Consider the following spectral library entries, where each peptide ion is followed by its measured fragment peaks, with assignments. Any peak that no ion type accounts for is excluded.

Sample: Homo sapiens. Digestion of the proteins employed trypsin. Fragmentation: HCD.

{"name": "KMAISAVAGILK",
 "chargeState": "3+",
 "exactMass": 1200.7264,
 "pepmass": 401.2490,
 "mz_array": [101.07, 129.07, 129.10, 130.09, 131.08, 143.12, 147.11, 159.08, 171.11, 187.14, 228.13, 242.15, 242.19, 260.20, 331.18, 341.22, 343.20, 355.23, 373.28, 430.30, 444.26, 501.34, 513.28, 531.30, 574.34, 584.32, 600.41, 602.33, 671.45, 701.40, 758.48],
 "intensity_array": [119, 60, 753, 154, 60, 247, 395, 84, 175, 61, 60, 361, 87, 489, 95, 46, 55, 109, 61, 538, 145, 999, 167, 133, 87, 112, 281, 741, 101, 165, 38],
 "ann": ["internal-AG-CO", "internal-AG", "y1-H2O", "y1-NH3", "internal-SA-CO", "internal-AV-CO", "y1", "internal-SA", "internal-AV", "y3 2+", "internal-VAG", "internal-AVA", "y2-H2O", "y2", "b3", "internal-VAGI", "internal-AISA", "internal-AGIL", "y3", "y4", "b4", "y5", "b5-H2O", "b5", "a6", "b6-H2O", "y6", "b6", "y7", "b7", "y8"]}
Match probability: 99%

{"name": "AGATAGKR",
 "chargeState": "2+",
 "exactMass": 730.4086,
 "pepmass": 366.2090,
 "mz_array": [101.07, 112.09, 129.07, 145.10, 155.08, 158.09, 173.09, 175.12, 200.10, 212.10, 216.14, 230.11, 257.66, 266.66, 283.14, 293.18, 301.15, 302.18, 303.21, 321.69, 330.69, 343.21, 357.21, 360.23, 411.20, 414.25, 431.27, 514.31, 532.32, 585.34, 603.36, 642.37, 660.38],
 "intensity_array": [205, 108, 582, 190, 398, 60, 181, 786, 229, 92, 110, 77, 165, 474, 125, 158, 68, 280, 73, 360, 530, 31, 191, 586, 55, 75, 940, 70, 999, 53, 386, 61, 477],
 "ann": ["a2", "Imm-R-NH3", "b2", "internal-AT-CO", "internal-AT-H2O", "y1-NH3", "internal-AT", "y1", "b3", "internal-GAT-H2O", "y4 2+", "internal-GAT", "y5-H2O 2+", "y5 2+", "b4-H2O", "y6-H2O 2+", "b4", "y6 2+", "y2", "y7-H2O 2+", "y7 2+", "y3-NH3", "p-H2O 2+", "y3", "b6-H2O", "y4-NH3", "y4", "y5-H2O", "y5", "y6-H2O", "y6", "y7-H2O", "y7"]}
Match probability: 99%

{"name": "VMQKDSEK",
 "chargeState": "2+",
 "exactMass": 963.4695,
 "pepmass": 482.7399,
 "mz_array": [101.07, 104.05, 129.10, 130.09, 147.11, 203.12, 231.12, 359.18, 363.19, 367.69, 433.21, 478.21, 503.23, 602.29, 606.31, 716.36, 717.35, 734.37, 847.41, 865.41],
 "intensity_array": [254, 237, 568, 218, 494, 999, 224, 321, 401, 57, 617, 406, 63, 72, 451, 373, 679, 980, 67, 616],
 "ann": ["Imm-Q", "Imm-M", "y1-H2O", "y1-NH3", "y1", "a2", "b2", "b3", "y3", "y6 2+", "y7 2+", "y4", "internal-MQKD", "b5", "y5", "y6-H2O", "y6-NH3", "y6", "y7-H2O", "y7"]}
Match probability: 99%

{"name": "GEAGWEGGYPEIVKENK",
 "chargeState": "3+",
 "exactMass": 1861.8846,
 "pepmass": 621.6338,
 "mz_array": [102.06, 129.10, 130.09, 136.08, 147.11, 159.08, 159.09, 187.07, 187.09, 199.11, 227.10, 258.11, 261.16, 315.14, 316.13, 340.19, 390.20, 478.77, 518.29, 617.33, 672.84, 681.85, 730.44, 803.40, 803.90, 859.48, 939.51, 956.54, 1233.64],
 "intensity_array": [240, 620, 179, 999, 324, 473, 611, 807, 134, 94, 212, 154, 200, 125, 97, 157, 100, 765, 326, 444, 168, 276, 207, 94, 104, 158, 107, 947, 161],
 "ann": ["Imm-E", "y1-H2O", "y1-NH3", "Imm-Y", "y1", "a2", "Imm-W", "b2", "y3-NH3 2+", "internal-PE-CO", "internal-PE", "b3", "y2", "internal-AGW", "internal-WE", "internal-PEI", "y3", "y8 2+", "y4", "y11 2+", "y12-H2O 2+", "y12 2+", "y6", "y14 2+", "y14 2+ isotope", "y7", "y8-NH3", "y8", "y11"]}
Match probability: 99%

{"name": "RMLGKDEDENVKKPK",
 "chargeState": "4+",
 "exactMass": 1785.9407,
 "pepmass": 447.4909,
 "mz_array": [102.06, 129.10, 130.09, 147.11, 226.15, 244.17, 260.16, 288.15, 342.18, 351.19, 354.25, 360.10, 372.26, 373.24, 401.23, 412.75, 415.71, 442.99, 443.24, 443.49, 458.25, 473.23, 479.27, 482.35, 500.35, 534.79, 586.35, 592.30, 594.77, 601.31],
 "intensity_array": [97, 999, 68, 115, 171, 220, 37, 104, 40, 80, 51, 44, 92, 83, 133, 53, 60, 101, 134, 104, 280, 100, 36, 40, 88, 37, 61, 41, 56, 99],
 "ann": ["Imm-E", "y1-H2O", "y1-NH3", "y1", "y2-H2O", "y2", "a2", "b2", "b6-H2O 2+", "b6 2+", "y3-H2O", "internal-DED", "y3", "a3", "b3", "y7-H2O 2+", "b7 2+", "p-H2O 4+", "p-H2O 4+ isotope", "p-H2O 4+ 2nd isotope", "b4", "b8 2+", "y8 2+", "y4-H2O", "y4", "y9-H2O 2+", "b5", "y10-H2O 2+", "b10 2+", "y10 2+"]}
Match probability: 99%